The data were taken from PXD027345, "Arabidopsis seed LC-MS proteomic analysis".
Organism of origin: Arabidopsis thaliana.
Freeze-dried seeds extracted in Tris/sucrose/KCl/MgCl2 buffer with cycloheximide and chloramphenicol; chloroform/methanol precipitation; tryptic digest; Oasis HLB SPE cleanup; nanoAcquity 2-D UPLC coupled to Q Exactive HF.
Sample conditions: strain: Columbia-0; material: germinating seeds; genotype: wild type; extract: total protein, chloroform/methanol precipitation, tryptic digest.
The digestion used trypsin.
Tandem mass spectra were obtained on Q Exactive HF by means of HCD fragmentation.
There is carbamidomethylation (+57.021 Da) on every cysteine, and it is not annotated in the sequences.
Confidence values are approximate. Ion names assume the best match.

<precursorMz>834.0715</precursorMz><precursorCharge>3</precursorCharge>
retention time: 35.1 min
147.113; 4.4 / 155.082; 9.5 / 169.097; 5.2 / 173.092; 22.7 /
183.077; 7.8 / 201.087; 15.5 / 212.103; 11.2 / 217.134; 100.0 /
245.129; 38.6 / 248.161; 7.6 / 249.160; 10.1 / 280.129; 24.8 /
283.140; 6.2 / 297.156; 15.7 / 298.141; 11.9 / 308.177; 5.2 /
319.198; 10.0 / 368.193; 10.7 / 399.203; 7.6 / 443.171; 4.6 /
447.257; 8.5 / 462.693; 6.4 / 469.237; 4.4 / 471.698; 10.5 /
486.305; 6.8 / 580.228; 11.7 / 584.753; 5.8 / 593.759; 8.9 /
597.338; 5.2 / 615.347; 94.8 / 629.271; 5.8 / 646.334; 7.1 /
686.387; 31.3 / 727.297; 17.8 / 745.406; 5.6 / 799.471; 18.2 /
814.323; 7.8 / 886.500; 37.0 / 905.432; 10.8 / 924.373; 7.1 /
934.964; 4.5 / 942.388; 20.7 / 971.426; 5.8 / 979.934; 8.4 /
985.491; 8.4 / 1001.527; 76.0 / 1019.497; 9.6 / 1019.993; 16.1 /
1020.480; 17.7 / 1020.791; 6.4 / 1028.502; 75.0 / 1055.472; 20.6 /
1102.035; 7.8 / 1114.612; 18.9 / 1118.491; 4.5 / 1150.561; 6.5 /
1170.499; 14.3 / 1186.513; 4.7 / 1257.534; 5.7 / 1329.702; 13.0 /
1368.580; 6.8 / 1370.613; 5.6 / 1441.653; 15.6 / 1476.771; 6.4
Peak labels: y1 +K (147.11); y2 +T (248.16); y3 +A (319.20); y4 +Q (447.26); y6 +PA (615.35); y6++ (308.18); y7 +A (686.39); y8 +L (799.47); y9 +S (886.50); y10 +N(deam) (1001.53); y11 +I (1114.61); y13 +SQ (1329.70); y14 +F (1476.77); y19++ (1028.50); y20++ +F (1102.04); y21++ +P (1150.56); b2 +EA (201.09); b3 +P (298.14); y6-H2O (597.34); y19-H2O++ (1019.50); y19-NH3++ (1019.99); b2-H2O (183.08); b3-H2O (280.13); b12-H2O (1368.58); a2 (173.09); internal AP (169.10); internal PN (212.10); internal PF-CO (217.13); internal PF (245.13); internal PNA (283.14); internal PAQ (297.16); internal APAQ (368.19); internal PNAC (443.17); internal PNACH (580.23); internal PNACHF (727.30)
Possible peptides: {"EAPFPNACHFSQIN(deam)SLAPAQATK": "99%"}
Modifications: deamidation on N14
Calculated mass: 2499.1853 Da
Mass error: +3.0 ppm
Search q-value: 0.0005
Precursor neutral mass: 2499.193 Da